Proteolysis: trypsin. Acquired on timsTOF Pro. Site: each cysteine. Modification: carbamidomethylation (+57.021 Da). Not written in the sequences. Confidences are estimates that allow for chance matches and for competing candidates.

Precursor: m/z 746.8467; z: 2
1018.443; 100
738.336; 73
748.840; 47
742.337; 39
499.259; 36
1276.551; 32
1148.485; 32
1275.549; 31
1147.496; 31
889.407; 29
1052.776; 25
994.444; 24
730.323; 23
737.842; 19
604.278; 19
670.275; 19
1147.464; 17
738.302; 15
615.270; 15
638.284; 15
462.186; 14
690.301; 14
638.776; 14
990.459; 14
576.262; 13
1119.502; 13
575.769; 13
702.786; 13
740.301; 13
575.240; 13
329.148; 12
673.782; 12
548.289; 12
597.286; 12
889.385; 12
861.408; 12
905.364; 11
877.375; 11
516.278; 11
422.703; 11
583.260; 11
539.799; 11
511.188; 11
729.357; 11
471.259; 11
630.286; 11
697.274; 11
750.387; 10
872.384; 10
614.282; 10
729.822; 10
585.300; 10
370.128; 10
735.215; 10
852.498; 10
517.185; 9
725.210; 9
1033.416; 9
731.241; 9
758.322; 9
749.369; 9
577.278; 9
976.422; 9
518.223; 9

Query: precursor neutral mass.
A neutral mass of 1491.679 Da follows from (m/z − 1.00728) × 2.

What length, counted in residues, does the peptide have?
12 amino acid residues.

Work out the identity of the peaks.
471.259 (a4), 499.259 (b4), 575.769 (y9^2+), 604.278 (y5), 638.284 (b10^2+), 690.301 (y11^2+), 737.842 (parent-H2O^2+), 738.336 (parent-NH3^2+), 742.337 (b6), 861.408 (a7), 872.384 (b7-NH3), 889.407 (b7), 976.422 (y8-H2O), 990.459 (a8), 994.444 (y8), 1018.443 (b8), 1119.502 (a9), 1147.496 (b9), 1275.549 (b10), 1276.551 (b10 isotope)

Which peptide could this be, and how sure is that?
1) LNDRNEFEEQAK [0.99]

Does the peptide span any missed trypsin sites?
1, C-terminal to R4.

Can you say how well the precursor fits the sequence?
-11.1 ppm, based on a calculated m/z of 746.8550.

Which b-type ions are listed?
b4, b6, b7, b8, b9 and b10.